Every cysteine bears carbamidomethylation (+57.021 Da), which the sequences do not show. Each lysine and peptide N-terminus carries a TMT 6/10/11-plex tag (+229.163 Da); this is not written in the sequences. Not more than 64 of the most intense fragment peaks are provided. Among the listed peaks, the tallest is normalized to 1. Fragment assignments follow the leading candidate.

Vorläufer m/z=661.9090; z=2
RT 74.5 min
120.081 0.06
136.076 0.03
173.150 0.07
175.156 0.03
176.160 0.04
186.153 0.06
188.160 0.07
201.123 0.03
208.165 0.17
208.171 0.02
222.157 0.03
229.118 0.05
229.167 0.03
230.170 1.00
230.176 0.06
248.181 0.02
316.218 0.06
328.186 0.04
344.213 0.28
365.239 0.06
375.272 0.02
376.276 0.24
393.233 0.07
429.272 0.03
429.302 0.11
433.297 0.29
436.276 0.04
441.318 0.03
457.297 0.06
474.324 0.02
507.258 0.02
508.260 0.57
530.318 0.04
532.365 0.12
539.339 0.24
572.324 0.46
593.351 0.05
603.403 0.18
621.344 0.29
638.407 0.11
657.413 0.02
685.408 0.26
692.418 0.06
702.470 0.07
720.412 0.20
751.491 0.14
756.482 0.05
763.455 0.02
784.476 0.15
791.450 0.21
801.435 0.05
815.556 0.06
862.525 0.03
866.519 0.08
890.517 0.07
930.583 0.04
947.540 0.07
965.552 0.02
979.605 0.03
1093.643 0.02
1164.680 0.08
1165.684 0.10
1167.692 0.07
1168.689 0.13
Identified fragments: 230.170 -> intact tag; 508.260 -> b2; 621.344 -> b3; 433.297 -> y2; 376.276 -> y1; 791.450 -> b5; 720.412 -> b4; 603.403 -> y4; 532.365 -> y3; 393.233 -> b1; 702.470 -> y5; 890.517 -> b6; 947.540 -> b7; 815.556 -> y6; 365.239 -> a1; 692.418 -> a4; 593.351 -> a3; 328.186 -> internal DLV; 930.583 -> y7; 136.076 -> immonium Y; 862.525 -> a6; 763.455 -> a5
Best hit: YDLVAVGK, secure
Modified residues: only the fixed ones
Calculated monoisotopic mass: 1321.8011 Da
Share of listed intensity explained: 52%
Cleavages seen: 7 of 7
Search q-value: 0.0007
From protein: GPI-anchor transamidase component GPAA1 (GPAA1, O43292)
Protein's organism: Homo sapiens
Observed mass: 1321.803 Da
Residues whose order the peaks leave open: none

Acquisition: Taxon: Homo sapiens. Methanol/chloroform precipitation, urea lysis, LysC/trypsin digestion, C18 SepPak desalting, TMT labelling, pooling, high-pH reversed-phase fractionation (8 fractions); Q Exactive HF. Sample details: run type: fraction series; material: cells; fraction: 5. The digesting enzyme was trypsin. Instrument and fragmentation method: Q Exactive HF, HCD.